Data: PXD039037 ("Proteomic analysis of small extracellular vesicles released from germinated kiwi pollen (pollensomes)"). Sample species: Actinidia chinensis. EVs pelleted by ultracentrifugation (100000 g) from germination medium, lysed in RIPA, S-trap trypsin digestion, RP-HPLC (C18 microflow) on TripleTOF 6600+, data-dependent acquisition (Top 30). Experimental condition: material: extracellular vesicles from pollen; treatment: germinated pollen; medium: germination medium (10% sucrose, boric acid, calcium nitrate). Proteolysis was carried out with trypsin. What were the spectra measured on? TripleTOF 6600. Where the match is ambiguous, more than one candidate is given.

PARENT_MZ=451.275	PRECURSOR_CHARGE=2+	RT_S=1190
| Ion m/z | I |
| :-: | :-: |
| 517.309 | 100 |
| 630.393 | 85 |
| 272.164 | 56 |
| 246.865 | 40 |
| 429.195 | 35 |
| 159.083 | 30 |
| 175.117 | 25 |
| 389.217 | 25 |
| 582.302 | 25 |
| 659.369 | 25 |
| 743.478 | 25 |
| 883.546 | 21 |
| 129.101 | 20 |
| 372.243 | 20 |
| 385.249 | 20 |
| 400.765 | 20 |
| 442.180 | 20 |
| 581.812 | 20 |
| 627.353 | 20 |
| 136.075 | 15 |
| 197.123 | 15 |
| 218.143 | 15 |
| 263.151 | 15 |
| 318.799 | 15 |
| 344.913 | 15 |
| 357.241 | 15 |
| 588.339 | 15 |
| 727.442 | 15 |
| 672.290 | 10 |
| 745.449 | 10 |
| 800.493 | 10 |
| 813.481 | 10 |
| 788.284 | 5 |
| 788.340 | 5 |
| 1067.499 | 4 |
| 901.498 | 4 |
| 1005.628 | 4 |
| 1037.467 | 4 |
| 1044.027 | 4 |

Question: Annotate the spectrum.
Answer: y1 = 175.117 | b3 = 272.164 | y6^2+ = 372.243 | b4 = 385.249 | y3 = 389.217 | y4 = 517.309 | y5 = 630.393 | b7 = 727.442 | y6 = 743.478 | y7 = 800.493

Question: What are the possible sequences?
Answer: TGLIKVDR
Probability: 0.99

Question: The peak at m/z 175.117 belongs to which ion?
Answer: That peak, m/z 175.117, is y1: the last residue (R), charge 1+.

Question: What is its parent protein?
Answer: inorganic diphosphatase (CEY00_Acc08323, A0A2R6R7H9), residues 74 to 81 (other genes whose proteins hold it: 2).

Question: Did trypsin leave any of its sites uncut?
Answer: 1 skipped, after K5.